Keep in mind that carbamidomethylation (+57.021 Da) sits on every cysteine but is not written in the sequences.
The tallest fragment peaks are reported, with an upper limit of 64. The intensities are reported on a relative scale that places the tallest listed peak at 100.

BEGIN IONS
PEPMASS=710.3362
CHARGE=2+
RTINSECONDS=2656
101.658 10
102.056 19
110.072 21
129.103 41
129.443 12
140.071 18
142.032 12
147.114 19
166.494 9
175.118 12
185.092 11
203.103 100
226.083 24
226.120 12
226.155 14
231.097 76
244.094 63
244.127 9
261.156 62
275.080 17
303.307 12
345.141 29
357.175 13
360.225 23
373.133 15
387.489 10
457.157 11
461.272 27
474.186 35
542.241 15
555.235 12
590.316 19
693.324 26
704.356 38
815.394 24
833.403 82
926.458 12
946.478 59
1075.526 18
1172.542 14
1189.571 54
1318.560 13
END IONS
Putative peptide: TENEIENETVNK (99%)
PTMs: none | Calculated mass: 1418.6525 Da | Error: +3.8 ppm | Neutral mass: 1418.658 Da
Labelled peaks: immonium E 102.056 | y1-18 129.103 | y1 147.114 | a2 203.103 | EN-18 internal 226.083 | b2 231.097 | EN internal 244.094 | y2-17 244.127 | y2 261.156 | b3 345.141 | NEI internal 357.175 | y3 360.225 | ENE internal 373.133 | b4-17 457.157 | y4 461.272 | b4 474.186 | y5 590.316 | y6 704.356 | y7-18 815.394 | y7 833.403 | y8 946.478 | y9 1075.526 | y10-17 1172.542 | y10 1189.571

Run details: Protease for the digest: trypsin. Dissociation method: HCD.